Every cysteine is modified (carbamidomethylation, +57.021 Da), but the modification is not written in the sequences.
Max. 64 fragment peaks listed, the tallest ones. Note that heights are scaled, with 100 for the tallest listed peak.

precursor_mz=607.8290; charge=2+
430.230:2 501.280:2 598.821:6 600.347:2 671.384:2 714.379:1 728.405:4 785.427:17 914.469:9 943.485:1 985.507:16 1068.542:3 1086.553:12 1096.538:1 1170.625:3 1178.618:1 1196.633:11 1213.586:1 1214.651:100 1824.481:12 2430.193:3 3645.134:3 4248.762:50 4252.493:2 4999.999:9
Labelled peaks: 501.28 is y4; 600.35 is y5 +V; 671.38 is y6 +A; 728.41 is y7 +G; 785.43 is y8 +G; 914.47 is y9 +E; 985.51 is y10 +A; 1086.55 is y11 +T; 430.23 is b4; 714.38 is b8; 943.49 is b10 +QT; 1068.54 is y11-H2O; 598.82 is p-H2O++; 1214.65 is p
Proposed peptides:
1. KTAEGGAVQTPR	0.99
Formula: C50H87N17O18
Calculated mass: 1213.6415 Da
Error: +1.6 ppm
Explained intensity: 65%
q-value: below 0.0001
Neutral mass: 1213.643 Da
Residues the ladder does not order: Q9-T10, P11-R12

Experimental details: The sample was obtained from Adineta vaga. Recorded for this sample: material: whole animal soluble protein extract. Cleaved with trypsin. The mass spectrometer was timsTOF Pro.